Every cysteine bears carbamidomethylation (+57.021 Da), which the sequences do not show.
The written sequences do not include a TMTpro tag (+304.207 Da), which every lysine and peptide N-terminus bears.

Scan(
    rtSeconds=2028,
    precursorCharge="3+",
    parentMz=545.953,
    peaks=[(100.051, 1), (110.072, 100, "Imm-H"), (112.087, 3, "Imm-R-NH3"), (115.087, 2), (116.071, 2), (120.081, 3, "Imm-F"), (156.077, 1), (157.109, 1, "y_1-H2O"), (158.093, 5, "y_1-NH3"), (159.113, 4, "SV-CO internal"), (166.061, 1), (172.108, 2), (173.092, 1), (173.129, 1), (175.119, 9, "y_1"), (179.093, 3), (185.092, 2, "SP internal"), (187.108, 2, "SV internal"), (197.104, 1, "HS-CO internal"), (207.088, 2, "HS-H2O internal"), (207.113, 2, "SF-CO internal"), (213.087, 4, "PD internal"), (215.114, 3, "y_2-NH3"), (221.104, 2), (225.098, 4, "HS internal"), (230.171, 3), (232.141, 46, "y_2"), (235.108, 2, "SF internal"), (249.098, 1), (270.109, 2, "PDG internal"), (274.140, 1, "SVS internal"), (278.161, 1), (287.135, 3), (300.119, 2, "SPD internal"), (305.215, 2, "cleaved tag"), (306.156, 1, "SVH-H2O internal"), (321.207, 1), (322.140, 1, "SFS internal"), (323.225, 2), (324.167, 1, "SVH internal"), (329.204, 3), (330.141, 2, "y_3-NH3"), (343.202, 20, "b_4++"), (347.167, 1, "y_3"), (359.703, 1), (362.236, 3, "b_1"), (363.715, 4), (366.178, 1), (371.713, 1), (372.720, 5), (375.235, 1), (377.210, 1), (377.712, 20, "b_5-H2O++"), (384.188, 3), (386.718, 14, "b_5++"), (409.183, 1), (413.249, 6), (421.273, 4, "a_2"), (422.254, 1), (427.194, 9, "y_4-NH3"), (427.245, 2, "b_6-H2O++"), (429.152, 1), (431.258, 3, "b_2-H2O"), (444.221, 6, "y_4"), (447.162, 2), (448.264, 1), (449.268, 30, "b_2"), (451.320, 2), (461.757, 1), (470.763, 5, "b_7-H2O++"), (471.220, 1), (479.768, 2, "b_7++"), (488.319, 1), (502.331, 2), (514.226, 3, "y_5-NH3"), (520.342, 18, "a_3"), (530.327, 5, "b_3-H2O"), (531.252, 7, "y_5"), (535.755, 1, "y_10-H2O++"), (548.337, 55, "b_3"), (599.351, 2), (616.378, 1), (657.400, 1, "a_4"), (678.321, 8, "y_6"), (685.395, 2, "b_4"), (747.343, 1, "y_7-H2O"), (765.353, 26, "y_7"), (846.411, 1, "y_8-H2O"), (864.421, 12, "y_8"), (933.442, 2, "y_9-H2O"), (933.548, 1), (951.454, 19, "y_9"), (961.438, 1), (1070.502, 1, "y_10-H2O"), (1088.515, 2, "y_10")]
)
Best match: GSVHSVSFSPDGR
Certainty: 99%
Formula: C64[13C]7H111N19[15N]2O23 | Matched intensity: 87% | Cleavages seen: 12 of 12 | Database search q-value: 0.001 | Protein: Periodic tryptophan protein 2 homolog (PWP2, Q15269) | Residues: 97-109 | Protein's organism: Homo sapiens | Neutral mass: 1634.837 Da

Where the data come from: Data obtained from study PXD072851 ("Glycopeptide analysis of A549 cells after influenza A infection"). The sample: organism: Homo sapiens; influenza A virus; strain: A549; material: cells; fraction: F14. The digest was prepared with trypsin. MS2 fragmentation method: HCD.